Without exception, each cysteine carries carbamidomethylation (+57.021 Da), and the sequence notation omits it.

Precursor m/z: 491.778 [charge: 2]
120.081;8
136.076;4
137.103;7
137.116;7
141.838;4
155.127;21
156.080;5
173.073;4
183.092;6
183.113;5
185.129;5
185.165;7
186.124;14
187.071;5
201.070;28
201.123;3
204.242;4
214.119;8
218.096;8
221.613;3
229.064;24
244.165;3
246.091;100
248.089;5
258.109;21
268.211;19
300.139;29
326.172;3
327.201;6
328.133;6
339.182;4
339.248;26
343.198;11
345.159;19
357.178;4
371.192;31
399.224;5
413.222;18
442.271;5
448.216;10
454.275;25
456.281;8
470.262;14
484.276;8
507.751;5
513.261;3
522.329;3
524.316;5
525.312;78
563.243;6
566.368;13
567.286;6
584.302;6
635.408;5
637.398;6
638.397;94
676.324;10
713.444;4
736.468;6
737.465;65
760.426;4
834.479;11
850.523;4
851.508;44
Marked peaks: 155.127 y1 +K[+8.0142]; 268.211 y2 +L; 339.248 y3 +A; 454.275 y4 +D; 525.312 y5 +A; 638.397 y6 +L; 737.465 y7 +V; 851.508 y8 +N; 246.091 b2 +MN; 345.159 b3 +V; 137.116 y1-H2O; 834.479 y8-NH3; 229.064 b2-NH3; 328.133 b3-NH3; 218.096 a2; 185.129 internal LA; 186.124 internal NV-CO; 187.071 internal AD; 214.119 internal NV; 258.109 internal ADA; 327.201 internal NVL; 371.192 internal LADA; 399.224 internal VLAD
Proposed peptide: MNVLADALK[+8.0142]
Assignment confidence: firm, 99%
Modifications: a heavy SILAC label on K9; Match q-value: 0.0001; Taxon: Homo sapiens; Neutral mass: 981.541 Da; Residues the ladder does not order: none

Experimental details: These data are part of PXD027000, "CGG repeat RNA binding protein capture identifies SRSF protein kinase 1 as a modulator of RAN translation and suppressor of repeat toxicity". The sample material stems from Homo sapiens. The study captures proteins bound to CGG repeat RNA inside cells to find regulators of repeat-associated non-AUG (RAN) translation in FXTAS. HEK293T cells were SILAC-labelled, with light cells expressing a PP7-tagged AUG-nLuc control RNA, medium cells a CGG100 repeat RNA and heavy cells a GGGGCC70 repeat RNA. Tagged RNAs were pulled down via FLAG-tagged PP7 coat protein under basal conditions or after thapsigargin-induced stress, in two independent experiments. Sample conditions: strain: HEK293T; material: cells; extract: FLAG pull-down of PP7-tagged RNA. The peptides come from proteins digested with trypsin. Instrument: Orbitrap Fusion, HCD.